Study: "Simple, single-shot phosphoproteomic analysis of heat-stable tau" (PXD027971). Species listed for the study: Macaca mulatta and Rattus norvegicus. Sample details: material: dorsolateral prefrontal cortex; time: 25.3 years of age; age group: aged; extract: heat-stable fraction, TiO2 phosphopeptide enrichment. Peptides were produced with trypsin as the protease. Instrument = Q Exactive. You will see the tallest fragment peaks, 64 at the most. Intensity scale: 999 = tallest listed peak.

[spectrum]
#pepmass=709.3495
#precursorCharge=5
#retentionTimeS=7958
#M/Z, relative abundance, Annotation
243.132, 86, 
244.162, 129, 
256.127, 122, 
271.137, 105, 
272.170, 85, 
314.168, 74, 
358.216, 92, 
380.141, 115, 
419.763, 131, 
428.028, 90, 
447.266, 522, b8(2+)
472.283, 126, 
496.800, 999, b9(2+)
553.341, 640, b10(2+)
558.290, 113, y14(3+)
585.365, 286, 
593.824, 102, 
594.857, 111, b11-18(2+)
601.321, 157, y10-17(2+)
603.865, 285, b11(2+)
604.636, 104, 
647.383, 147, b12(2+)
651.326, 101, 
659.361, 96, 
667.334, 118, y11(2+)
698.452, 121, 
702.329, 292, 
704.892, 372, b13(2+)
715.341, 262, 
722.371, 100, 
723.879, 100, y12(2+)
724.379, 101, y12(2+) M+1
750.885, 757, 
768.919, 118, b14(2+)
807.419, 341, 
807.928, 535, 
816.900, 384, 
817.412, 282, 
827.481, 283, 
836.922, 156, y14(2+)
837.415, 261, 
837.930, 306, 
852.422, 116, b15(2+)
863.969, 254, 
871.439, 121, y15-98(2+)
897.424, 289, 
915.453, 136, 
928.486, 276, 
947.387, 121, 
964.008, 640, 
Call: RRPTPATLVLTSDQS(+79.97)S(+79.97)PEIDEDRIPNPHLK (confidence 90%)
Elemental formula: C145H242N44O55P2 | Calculated monoisotopic mass: 3541.6967 Da | Mass error: +4.1 ppm | Explained intensity: 36% | Bonds covered: 11 of 29 | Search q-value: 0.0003 | Source protein: Protein phosphatase 1 regulatory subunit 1A (EGK_03740, A0A8J8XGA7) | Protein's organism: Macaca mulatta | Order taken from the database: R1-L8, P17-E18, D20-K30